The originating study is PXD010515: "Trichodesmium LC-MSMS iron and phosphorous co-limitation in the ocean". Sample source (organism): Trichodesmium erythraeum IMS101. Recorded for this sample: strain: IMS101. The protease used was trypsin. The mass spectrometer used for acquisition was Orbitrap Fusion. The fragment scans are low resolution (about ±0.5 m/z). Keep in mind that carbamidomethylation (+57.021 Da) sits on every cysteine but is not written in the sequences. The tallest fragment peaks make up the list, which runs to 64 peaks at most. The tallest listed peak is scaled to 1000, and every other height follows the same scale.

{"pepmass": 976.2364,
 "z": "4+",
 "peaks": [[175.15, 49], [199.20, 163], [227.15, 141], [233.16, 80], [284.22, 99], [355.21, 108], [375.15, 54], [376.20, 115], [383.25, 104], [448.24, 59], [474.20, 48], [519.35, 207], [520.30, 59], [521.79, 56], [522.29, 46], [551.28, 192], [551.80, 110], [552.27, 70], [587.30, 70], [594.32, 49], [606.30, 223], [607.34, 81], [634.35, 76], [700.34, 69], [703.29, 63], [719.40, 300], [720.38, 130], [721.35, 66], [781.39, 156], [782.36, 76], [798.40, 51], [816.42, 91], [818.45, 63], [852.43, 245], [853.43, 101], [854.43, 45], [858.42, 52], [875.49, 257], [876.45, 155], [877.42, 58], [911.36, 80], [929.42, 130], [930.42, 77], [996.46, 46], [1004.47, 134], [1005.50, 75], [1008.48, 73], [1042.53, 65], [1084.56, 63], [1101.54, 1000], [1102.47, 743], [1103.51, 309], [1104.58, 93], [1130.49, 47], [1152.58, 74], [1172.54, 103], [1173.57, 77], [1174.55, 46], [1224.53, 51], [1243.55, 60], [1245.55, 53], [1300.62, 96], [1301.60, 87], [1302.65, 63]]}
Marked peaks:
175.15 → y1
448.24 → y4
519.35 → y5
606.30 → y6
719.40 → y7
818.45 → y8
875.49 → y9
1004.47 → y10
1101.54 → y11
551.28 → y11++
1172.54 → y12
1243.55 → y13
1300.62 → y14
227.15 → b2
700.34 → b7
929.42 → b10
1042.53 → b11
1084.56 → y11-NH3
911.36 → b10-H2O
199.20 → a2
520.30 → y5 13C
607.34 → y6 13C
720.38 → y7 13C
876.45 → y9 13C
930.42 → b10 13C
1005.50 → y10 13C
1102.47 → y11 13C
1173.57 → y12 13C
Best candidate: LISDGDVSAAISCAFAGTNIHALM[+15.9949]GIGAAPEGVISAAAMR
Match probability: 90%
Mods: oxidation on M24; Formula: C166H273N47O55S3; Precursor error: -0.2 ppm; Explained intensity: 62%; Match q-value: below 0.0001; From protein: D-fructose 1,6-bisphosphatase class 2/sedoheptulose 1,7-bisphosphatase (Tery_0948, Q117I5); Position in protein: 195-234; Protein's organism: Trichodesmium erythraeum; Precursor neutral mass: 3900.916 Da; Stretches of unproven order: S3-V7, S8-A10, S12-I26, A37-M39